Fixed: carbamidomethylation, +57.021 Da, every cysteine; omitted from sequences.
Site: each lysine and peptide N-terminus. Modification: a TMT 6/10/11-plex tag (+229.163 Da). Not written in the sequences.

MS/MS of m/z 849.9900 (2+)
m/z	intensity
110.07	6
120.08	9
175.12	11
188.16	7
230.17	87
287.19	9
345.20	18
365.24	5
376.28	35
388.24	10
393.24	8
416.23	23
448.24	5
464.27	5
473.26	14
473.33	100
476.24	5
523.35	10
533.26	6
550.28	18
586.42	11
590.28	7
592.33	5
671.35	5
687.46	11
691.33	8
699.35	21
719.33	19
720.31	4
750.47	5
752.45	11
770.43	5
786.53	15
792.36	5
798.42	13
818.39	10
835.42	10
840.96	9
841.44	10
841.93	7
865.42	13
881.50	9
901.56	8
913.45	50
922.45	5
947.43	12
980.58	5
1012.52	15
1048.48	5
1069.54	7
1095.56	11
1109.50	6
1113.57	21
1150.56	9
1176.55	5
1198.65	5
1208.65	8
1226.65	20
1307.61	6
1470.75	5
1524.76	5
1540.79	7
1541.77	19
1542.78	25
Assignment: GEGPEVDVTLPK
Confidence: secure, 99%
Molecular formula: C70[13C]8H129N15[15N]2O24
Precursor mass error: +2.9 ppm
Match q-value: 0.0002
Protein match: Neuroblast differentiation-associated protein AHNAK (AHNAK, Q09666)
Position in protein: 3617-3628
Peak assignments: 230.17 intact tag | 287.19 b1 | 376.28 y1 | 388.24 a2 | 416.23 b2 | 473.26 b3 | 473.33 y2 | 586.42 y3 | 687.46 y4 | 699.35 b5 | 770.43 a6 | 786.53 y5 | 798.42 b6 | 901.56 y6 | 913.45 b7 | 1012.52 b8 | 1095.56 b9-H2O | 1113.57 b9 | 1198.65 a10 | 1208.65 b10-H2O | 1226.65 b10
Likely also present: DMNEVETQFK [z=2] - 476.24 b2 | 523.35 y2 | 590.28 b3 | 719.33 b4 | 752.45 y4 | 818.39 b5 | 881.50 y5 | 947.43 b6 | 1048.48 b7 | 1176.55 b8

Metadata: This sample is of Homo sapiens origin. Conditions of this sample: run type: fraction series; material: synovial tissue; mixed groups: rheumatoid arthritis pools and osteoarthritis pools; extract: high pH reversed-phase peptide fraction. Cleavage enzyme: trypsin. Instrument used: Q Exactive. Fragmentation used: HCD.